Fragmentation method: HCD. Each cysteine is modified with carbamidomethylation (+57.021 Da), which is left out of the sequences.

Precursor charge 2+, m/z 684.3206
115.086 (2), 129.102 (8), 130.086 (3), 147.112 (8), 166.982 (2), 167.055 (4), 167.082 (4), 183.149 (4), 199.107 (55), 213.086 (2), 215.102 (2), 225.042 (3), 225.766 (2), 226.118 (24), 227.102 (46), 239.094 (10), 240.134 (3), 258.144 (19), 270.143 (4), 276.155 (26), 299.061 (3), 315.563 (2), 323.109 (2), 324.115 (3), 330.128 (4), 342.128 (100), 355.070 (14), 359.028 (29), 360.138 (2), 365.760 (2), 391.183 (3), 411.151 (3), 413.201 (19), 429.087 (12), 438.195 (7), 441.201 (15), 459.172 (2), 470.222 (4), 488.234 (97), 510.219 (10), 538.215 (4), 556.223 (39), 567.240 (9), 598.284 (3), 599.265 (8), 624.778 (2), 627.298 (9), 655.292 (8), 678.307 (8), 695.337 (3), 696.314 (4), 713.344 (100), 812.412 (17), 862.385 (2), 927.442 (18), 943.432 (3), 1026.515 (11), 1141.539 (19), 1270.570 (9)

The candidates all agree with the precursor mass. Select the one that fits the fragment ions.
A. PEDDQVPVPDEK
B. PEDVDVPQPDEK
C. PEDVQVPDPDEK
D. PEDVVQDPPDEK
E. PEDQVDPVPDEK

Result: B, PEDVDVPQPDEK. b and y ion matches: 9 for A, 15 for B, 11 for C, 11 for D and 9 for E.

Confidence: very strong, 99%
Peak identities:
y1-H2O: 129.102
y1-NH3: 130.086
y1: 147.112
a2: 199.107
internal-PD: 213.086
internal-DV: 215.102
internal-PQ: 226.118
b2: 227.102
y2-H2O: 258.144
y2: 276.155
b3-H2O: 324.115
internal-DVD: 330.128
b3: 342.128
y3: 391.183
a4: 413.201
internal-PQPD: 438.195
b4: 441.201
internal-EDVD: 459.172
y4-H2O: 470.222
y4: 488.234
b5-H2O: 538.215
b5: 556.223
internal-PQPDE: 567.240
y5-H2O: 598.284
y5-NH3: 599.265
a6: 627.298
b6: 655.292
y6-H2O: 695.337
y6-NH3: 696.314
y6: 713.344
y7: 812.412
b8-H2O: 862.385
y8: 927.442
y9: 1026.515
y10: 1141.539
y11: 1270.570